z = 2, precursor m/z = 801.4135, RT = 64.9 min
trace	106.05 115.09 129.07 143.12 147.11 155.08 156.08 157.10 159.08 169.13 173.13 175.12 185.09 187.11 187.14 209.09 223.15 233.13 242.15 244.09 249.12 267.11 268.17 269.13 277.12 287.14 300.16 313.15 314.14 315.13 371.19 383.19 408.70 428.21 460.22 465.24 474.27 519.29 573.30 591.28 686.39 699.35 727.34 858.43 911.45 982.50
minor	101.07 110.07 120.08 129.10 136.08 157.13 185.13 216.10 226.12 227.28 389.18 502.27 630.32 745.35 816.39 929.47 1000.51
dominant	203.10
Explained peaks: y1 +S 106.05, y2 +P 203.10, b2 +AL 185.13, b5 +PQY 573.30, b6 +L 686.39, b8 +QD 929.47, b9 +A 1000.51, y2-H2O 185.09, y3-H2O 313.15, y3-NH3 314.14, b8-H2O 911.45, b9-H2O 982.50, a2 157.13, internal AS 159.08, internal SQ 216.10, internal PQ 226.12, internal LQ 242.15, internal QD 244.09, internal ASQ-H2O 269.13, internal ASQ 287.14, internal DAL 300.16, internal QDA 315.13, internal DALA 371.19, internal PQY 389.18, internal LQDA 428.21, internal LPQY 502.27, internal PQYLQ 630.32, internal PQYLQD 745.35, imm. Q 101.07, imm. Y 136.08
Candidates, best first:
1) ALPQYLQDALASQPS, 0.99
Elemental formula: C71H112N18O24; Share of listed intensity explained: 66%; Backbone bonds with an ion: 7 of 14; Peptide ends: one end was not made by the enzyme; Order taken from the database: A1-L2, P3-Y5, Q7-D8, L10-Q13

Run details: Digestion enzyme: trypsin. The technique used to fragment the peptides was HCD.